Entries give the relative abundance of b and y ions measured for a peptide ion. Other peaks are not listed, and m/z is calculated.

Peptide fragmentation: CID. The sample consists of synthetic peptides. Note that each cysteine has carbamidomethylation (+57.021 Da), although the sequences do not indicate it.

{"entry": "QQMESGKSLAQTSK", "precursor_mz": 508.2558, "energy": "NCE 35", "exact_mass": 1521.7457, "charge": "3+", "peak_list": [[633.822, 100, "y12++"], [534.288, 85, "y5"], [568.301, 46, "y11++"], [503.780, 38, "y10++"], [460.264, 31, "y9++"], [734.404, 31, "y7"], [463.251, 23, "y4"], [367.706, 15, "y7++"], [495.240, 15, "b9++"], [647.372, 15, "y6"], [335.193, 8, "y3"], [431.753, 8, "y8++"], [645.311, 8, "b12++"], [688.827, 8, "b13++"]]}

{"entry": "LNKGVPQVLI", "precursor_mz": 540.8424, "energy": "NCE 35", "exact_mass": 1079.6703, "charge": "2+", "peak_list": [[569.366, 100, "y5"], [512.319, 99, "b5"], [475.295, 38, "b9++"], [836.499, 16, "b8"], [418.753, 8, "b8++"], [245.186, 7, "y2"], [737.430, 4, "b7"], [949.583, 3, "b9"], [356.229, 2, "b3"], [484.300, 2, "y9++"], [609.372, 2, "b6"], [725.456, 2, "y7"], [853.551, 2, "y8"], [228.134, 1, "b2"]]}

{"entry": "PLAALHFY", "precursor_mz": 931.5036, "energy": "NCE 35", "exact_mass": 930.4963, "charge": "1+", "peak_list": [[750.430, 100, "b7"], [603.361, 55, "b6"], [466.302, 26, "b5"], [650.330, 7, "y5"], [721.367, 6, "y6"], [579.293, 5, "y4"], [834.451, 4, "y7"], [353.218, 3, "b4"], [282.181, 1, "b3"]]}

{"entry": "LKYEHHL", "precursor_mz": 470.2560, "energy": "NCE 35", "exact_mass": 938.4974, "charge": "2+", "peak_list": [[698.326, 100, "y5"], [413.714, 76, "y6++"], [404.709, 48, "b6++"], [406.220, 28, "y3"], [405.250, 24, "b3"], [242.186, 20, "b2"], [269.161, 12, "y2"], [671.351, 12, "b5"], [535.262, 8, "y4"], [534.292, 4, "b4"]]}

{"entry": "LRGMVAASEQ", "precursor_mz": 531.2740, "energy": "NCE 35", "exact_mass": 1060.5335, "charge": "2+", "peak_list": [[699.397, 100, "b7"], [915.472, 97, "b9"], [628.360, 41, "b6"], [557.323, 39, "b5"], [786.429, 38, "b8"], [363.151, 31, "y3"], [458.254, 25, "b4"], [505.225, 25, "y5"], [434.188, 22, "y4"], [276.119, 8, "y2"], [604.294, 8, "y6"], [792.356, 6, "y8"], [270.192, 5, "b2"], [350.202, 4, "b7++"], [314.684, 2, "b6++"], [393.718, 2, "b8++"], [474.732, 2, "y9++"], [327.214, 1, "b3"]]}

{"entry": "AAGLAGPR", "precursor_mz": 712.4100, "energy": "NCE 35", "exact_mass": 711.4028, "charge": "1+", "peak_list": [[570.336, 100, "y6"], [384.224, 88, "b5"], [441.246, 88, "b6"], [313.187, 79, "b4"], [329.193, 79, "y3"], [400.230, 75, "y4"], [513.314, 67, "y5"], [272.172, 62, "y2"], [641.373, 38, "y7"], [538.298, 12, "b7"]]}

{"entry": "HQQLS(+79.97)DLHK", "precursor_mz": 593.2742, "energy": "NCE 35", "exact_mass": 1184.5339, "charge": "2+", "peak_list": [[397.256, 100, "y3"], [520.221, 80, "b8++"], [266.125, 67, "b2"], [512.283, 64, "y4"], [507.267, 60, "b4"], [789.293, 54, "b6"], [902.377, 46, "b7"], [524.745, 37, "y8++"], [679.281, 25, "y5"], [1039.436, 24, "b8"], [394.183, 15, "b3"], [396.686, 13, "y6++"], [792.365, 13, "y6"], [284.172, 12, "y2"], [920.424, 9, "y7"], [460.716, 7, "y7++"], [256.645, 6, "y4++"], [395.150, 6, "b6++"], [674.266, 6, "b5"], [254.137, 4, "b4++"], [337.637, 3, "b5++"], [340.144, 3, "y5++"]]}

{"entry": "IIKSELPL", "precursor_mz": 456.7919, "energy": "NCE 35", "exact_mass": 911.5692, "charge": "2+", "peak_list": [[686.408, 100, "y6"], [684.429, 66, "b6"], [229.155, 60, "y2"], [227.175, 24, "b2"], [391.245, 18, "b7++"], [342.239, 7, "y3"], [799.492, 6, "y7"], [571.345, 5, "b5"], [442.302, 4, "b4"], [558.313, 3, "y5"], [342.718, 2, "b6++"], [355.270, 2, "b3"], [400.250, 2, "y7++"]]}

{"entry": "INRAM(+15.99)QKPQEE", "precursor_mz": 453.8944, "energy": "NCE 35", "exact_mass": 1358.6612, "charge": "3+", "peak_list": [[606.811, 100, "b10++"], [623.796, 92, "y10++"], [566.774, 50, "y9++"], [542.290, 32, "b9++"], [405.162, 31, "y3"], [429.734, 18, "b7++"], [148.060, 13, "y1"], [301.658, 13, "b5++"], [502.214, 13, "y4"], [384.235, 10, "b3"], [488.724, 10, "y8++"], [730.366, 10, "b6"], [758.368, 7, "y6"], [228.134, 6, "b2"], [602.308, 6, "b5"], [630.309, 6, "y5"], [277.103, 5, "y2"], [365.687, 5, "b6++"], [478.261, 3, "b8++"], [192.621, 2, "b3++"]]}

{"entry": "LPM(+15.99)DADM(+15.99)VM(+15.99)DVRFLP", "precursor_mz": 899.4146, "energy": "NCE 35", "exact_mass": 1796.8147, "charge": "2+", "peak_list": [[841.883, 100, "b14++"], [785.341, 17, "b13++"], [794.346, 16, "y13++"], [631.393, 12, "y5"], [842.873, 10, "y14++"], [1167.437, 9, "b10"], [532.324, 6, "y4"], [1266.505, 5, "b11"], [1139.559, 4, "y9"], [659.271, 3, "b6"], [711.807, 3, "b12++"], [1325.623, 3, "y11"], [473.206, 2, "b4"], [746.420, 2, "y6"], [1254.586, 2, "y10"], [992.523, 1, "y8"], [1052.410, 1, "b9"], [1422.606, 1, "b12"], [1440.650, 1, "y12"]]}

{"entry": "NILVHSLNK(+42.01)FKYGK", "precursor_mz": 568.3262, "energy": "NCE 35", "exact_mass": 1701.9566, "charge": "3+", "peak_list": [[738.422, 100, "y12++"], [681.880, 17, "y11++"], [632.346, 13, "y10++"], [228.134, 5, "b2"], [341.218, 5, "b3"], [463.758, 2, "y7++"], [642.361, 2, "y5"], [794.964, 2, "y13++"], [367.198, 1, "y3"], [440.287, 1, "b4"], [531.309, 1, "b9++"]]}

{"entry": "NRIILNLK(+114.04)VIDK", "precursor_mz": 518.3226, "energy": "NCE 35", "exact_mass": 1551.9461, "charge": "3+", "peak_list": [[474.292, 100, "y4"], [716.430, 83, "y5"], [497.319, 77, "b4"], [724.446, 68, "b6"], [610.404, 65, "b5"], [415.261, 44, "y6++"], [646.414, 42, "b10++"], [375.224, 41, "y3"], [837.531, 41, "b7"], [262.140, 39, "y2"], [703.928, 39, "b11++"], [472.282, 27, "y7++"], [719.959, 23, "y11++"], [829.514, 20, "y6"], [358.719, 18, "y5++"], [362.727, 16, "b6++"], [540.338, 16, "b8++"], [384.235, 14, "b3"], [419.269, 14, "b7++"], [589.872, 14, "b9++"], [943.557, 12, "y7"], [271.151, 8, "b2"], [528.824, 8, "y8++"], [305.705, 6, "b5++"], [147.113, 2, "y1"], [585.366, 2, "y9++"], [1056.641, 2, "y8"], [249.163, 1, "b4++"], [641.908, 1, "y10++"]]}